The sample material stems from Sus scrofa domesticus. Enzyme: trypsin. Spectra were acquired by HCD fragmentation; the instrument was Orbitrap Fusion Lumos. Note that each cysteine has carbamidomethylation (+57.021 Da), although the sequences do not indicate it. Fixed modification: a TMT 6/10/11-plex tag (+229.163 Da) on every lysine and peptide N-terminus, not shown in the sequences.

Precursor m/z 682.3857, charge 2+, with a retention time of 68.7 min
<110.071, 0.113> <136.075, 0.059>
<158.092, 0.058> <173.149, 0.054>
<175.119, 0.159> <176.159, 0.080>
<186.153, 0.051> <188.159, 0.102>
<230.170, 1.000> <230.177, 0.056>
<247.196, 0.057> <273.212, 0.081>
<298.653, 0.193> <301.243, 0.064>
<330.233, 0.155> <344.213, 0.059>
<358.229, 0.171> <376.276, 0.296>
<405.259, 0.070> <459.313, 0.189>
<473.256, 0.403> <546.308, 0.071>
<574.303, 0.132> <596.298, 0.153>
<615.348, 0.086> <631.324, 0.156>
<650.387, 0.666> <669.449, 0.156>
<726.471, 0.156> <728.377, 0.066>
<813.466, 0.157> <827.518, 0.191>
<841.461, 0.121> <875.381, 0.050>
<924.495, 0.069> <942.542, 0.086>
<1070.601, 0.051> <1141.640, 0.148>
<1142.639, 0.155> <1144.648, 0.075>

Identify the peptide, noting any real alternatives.
QDTGPLM[+15.9949]K, 99%

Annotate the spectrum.
376.276: y1
358.229: b1
473.256: b2
574.303: b3
631.324: b4
728.377: b5
841.461: b6
459.313: y2-CH4SO
669.449: y4-CH4SO
726.471: y5-CH4SO
827.518: y6-CH4SO
942.542: y7-CH4SO
924.495: b7-CH4SO
330.233: a1
546.308: a3
813.466: a6
650.387: p-CH4SO(2+)
230.170: whole tag

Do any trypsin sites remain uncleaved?
Missed sites: 0.